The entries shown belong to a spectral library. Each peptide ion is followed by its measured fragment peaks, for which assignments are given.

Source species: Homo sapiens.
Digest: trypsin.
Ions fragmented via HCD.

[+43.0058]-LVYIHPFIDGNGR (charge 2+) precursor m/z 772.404
129.103 | 53 a1
136.076 | 74 Imm-Y
157.097 | 203 b1
166.061 | 22
175.119 | 20 y1
185.165 | 20
213.159 | 38
217.133 | 18 PF-CO internal
223.156 | 35 IH-CO internal
228.171 | 48 a2
234.124 | 19
235.119 | 46 HP internal
245.128 | 26 PF internal
249.159 | 44
251.150 | 61 IH internal
256.166 | 699 b2
263.139 | 32 VY internal
331.202 | 17
364.178 | 19
376.223 | 100 VYI internal
386.178 | 17 y4-NH3
391.234 | 47 a3
396.203 | 17
403.205 | 417 y4
414.214 | 85 YIH internal
419.229 | 536 b3
438.223 | 46 y8++
497.747 | 147 y9-H2O++
506.752 | 139 y9++
513.282 | 25 VYIH internal
518.228 | 30 y5
532.314 | 115 b4
598.374 | 37
626.366 | 41
631.316 | 44 y6
641.377 | 24 a5
644.825 | 63 y11++
669.372 | 90 b5
694.362 | 26 y12++
750.897 | 63
751.403 | 72
763.889 | 24 p-NH3++
778.386 | 78 y7
857.415 | 10
858.406 | 29 y8-NH3
875.437 | 999 y8
994.496 | 32
995.478 | 34 y9-NH3
1012.497 | 375 y9
1125.579 | 83 y10
1141.598 | 16 b9
1288.639 | 59 y11
Confidence: 0.99

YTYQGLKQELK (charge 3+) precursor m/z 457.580
101.072 | 120 Imm-Q
102.056 | 82 Imm-E
106.032 | 21
110.072 | 258
112.076 | 29
112.087 | 33
113.071 | 28
115.087 | 43
116.071 | 31
119.050 | 94
120.081 | 298
127.087 | 28
129.066 | 42
129.102 | 612 y1-H2O
130.065 | 70
130.086 | 155 y1-NH3
136.076 | 999 Imm-Y
141.066 | 42
141.103 | 26
143.118 | 78
147.044 | 38
147.113 | 222 y1
155.082 | 22
157.097 | 22
157.134 | 54
158.093 | 57
159.077 | 28
159.092 | 79
169.134 | 23
170.060 | 27
171.076 | 22
171.149 | 41
173.128 | 43
175.119 | 256
181.097 | 75
183.113 | 39
183.150 | 21
185.092 | 30
185.128 | 22
185.165 | 151
186.124 | 34
187.108 | 25
187.145 | 35
192.102 | 165
193.096 | 56
197.128 | 49
199.181 | 55
200.140 | 28
201.124 | 83
202.086 | 30
212.104 | 24
213.087 | 21
213.160 | 88
215.139 | 39
226.120 | 24
226.157 | 21
233.165 | 26
237.123 | 251 a2
240.134 | 28
242.187 | 29 y2-H2O
244.166 | 29
251.150 | 32
260.197 | 97 y2
265.119 | 38 b2
272.172 | 37
288.203 | 22
292.129 | 31
322.187 | 38
365.192 | 27
367.244 | 36
369.223 | 28
371.233 | 26 y3-H2O
463.280 | 33 y8-H2O++
463.771 | 63 y8-NH3++
472.280 | 24 y8++
499.288 | 28 y4-H2O
500.276 | 26 y4-NH3
503.293 | 64
512.318 | 26
517.299 | 32 y4
539.296 | 35
554.316 | 25
560.297 | 36
569.333 | 25
602.365 | 61
608.314 | 36
631.328 | 33
645.396 | 33 y5
649.320 | 32
666.344 | 21
669.394 | 24
674.387 | 30
688.360 | 29
698.343 | 22
701.431 | 161
721.412 | 24
780.432 | 22
800.491 | 21
815.498 | 96 y7
926.537 | 49 y8-NH3
Confidence: 0.90

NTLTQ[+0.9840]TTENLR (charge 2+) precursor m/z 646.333
101.072 | 38
102.056 | 67 Imm-E
110.072 | 42
111.056 | 26
120.082 | 45
126.055 | 23
129.067 | 73
129.103 | 108
130.087 | 34
136.077 | 193
143.082 | 135
143.119 | 31
147.114 | 74
158.093 | 27 y1-NH3
159.077 | 22
169.134 | 23
170.093 | 36
171.077 | 140
171.114 | 25
172.072 | 27
175.120 | 153 y1
187.145 | 110 TL-CO internal
188.104 | 346 a2
194.852 | 29
197.130 | 60 TL-H2O internal
198.089 | 233 b2-H2O
199.073 | 32 b2-NH3
199.145 | 24
200.140 | 21 NL-CO internal
201.124 | 24
202.086 | 24
203.104 | 21 TT internal
213.088 | 26 TQ[+0.9840]-H2O internal
215.140 | 108 TL internal
216.099 | 522 b2
217.138 | 38
225.124 | 22
226.120 | 24
228.135 | 26 NL internal
231.099 | 44 TQ[+0.9840] internal
241.083 | 30
244.094 | 46 EN internal
244.167 | 82
246.182 | 24
247.109 | 23
259.094 | 36
262.119 | 23
265.120 | 80
283.178 | 81
284.162 | 39
285.157 | 40
288.205 | 40 y2
293.115 | 53
293.162 | 30
301.188 | 25 a3
311.173 | 157 b3-H2O
312.158 | 31 b3-NH3
319.141 | 22
326.173 | 31
329.184 | 106 b3
334.178 | 23
359.126 | 39
359.242 | 26
385.224 | 37 y3-NH3
394.210 | 23
402.249 | 70 y3
412.221 | 53 b4-H2O
413.203 | 33 b4-NH3
430.232 | 43 b4
472.327 | 37
473.237 | 42 y8-H2O++
488.166 | 37
502.326 | 23
529.778 | 23 y9-H2O++
531.292 | 69 y4
563.281 | 23
580.305 | 34 y10-H2O++
580.761 | 21
601.371 | 22
602.274 | 22
602.778 | 30
614.814 | 27
628.318 | 23
628.817 | 25
632.341 | 178 y5
637.326 | 25 p-H2O++
715.417 | 117
733.389 | 440 y6
758.410 | 42
806.376 | 52
844.421 | 64 y7-H2O
862.432 | 415 y7
919.457 | 86
945.468 | 70 y8-H2O
963.480 | 999 y8
973.466 | 24
1007.523 | 24
1058.552 | 40 y9-H2O
1076.565 | 382 y9
1187.601 | 22
Confidence: 0.99